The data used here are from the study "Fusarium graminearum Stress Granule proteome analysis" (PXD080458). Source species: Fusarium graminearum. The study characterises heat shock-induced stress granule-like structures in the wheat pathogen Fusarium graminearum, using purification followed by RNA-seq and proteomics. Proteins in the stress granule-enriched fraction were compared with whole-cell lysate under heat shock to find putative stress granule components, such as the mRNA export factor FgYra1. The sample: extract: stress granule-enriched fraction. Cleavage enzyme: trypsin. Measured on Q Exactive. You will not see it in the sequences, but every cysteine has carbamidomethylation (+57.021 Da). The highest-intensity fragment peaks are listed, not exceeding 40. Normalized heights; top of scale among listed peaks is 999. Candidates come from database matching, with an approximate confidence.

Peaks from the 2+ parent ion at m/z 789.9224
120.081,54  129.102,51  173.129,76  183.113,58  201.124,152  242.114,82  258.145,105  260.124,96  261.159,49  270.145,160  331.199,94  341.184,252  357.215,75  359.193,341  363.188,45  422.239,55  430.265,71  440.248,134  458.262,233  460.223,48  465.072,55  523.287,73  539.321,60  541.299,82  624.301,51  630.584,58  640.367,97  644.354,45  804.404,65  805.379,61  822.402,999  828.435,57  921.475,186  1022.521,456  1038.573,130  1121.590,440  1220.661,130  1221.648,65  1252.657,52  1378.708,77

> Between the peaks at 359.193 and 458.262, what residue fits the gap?
The peaks are 99.069 apart, matching valine (V) with residue mass 99.068.

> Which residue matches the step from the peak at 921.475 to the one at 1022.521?
Observed difference: 101.046. Matching residue: threonine (T). Residue mass: 101.048.

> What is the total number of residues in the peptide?
15 residues.

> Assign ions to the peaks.
y3 +SEK = 363.188; y5 +NF = 624.301; y7 +PT = 822.402; y8 +V = 921.475; y9 +T = 1022.521; y10 +V = 1121.590; y11 +V = 1220.661; b2 +VT = 201.124; b4 +SA = 359.193; b5 +V = 458.262; y1-H2O = 129.102; y2-H2O = 258.145; y7-NH3 = 805.379; b2-H2O = 183.113; b3-H2O = 270.145; b4-H2O = 341.184; b5-H2O = 440.248; b6-H2O = 539.321; b7-H2O = 640.367; a2 = 173.129; a4 = 331.199; a5 = 430.265; internal TSA-H2O = 242.114; internal TSA = 260.124; internal SAVV = 357.215; internal PTNF = 460.223; imm. F = 120.081

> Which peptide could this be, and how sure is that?
VTSAVVTVPTNFSEK
Probability correct: 99%
Other candidates: n/a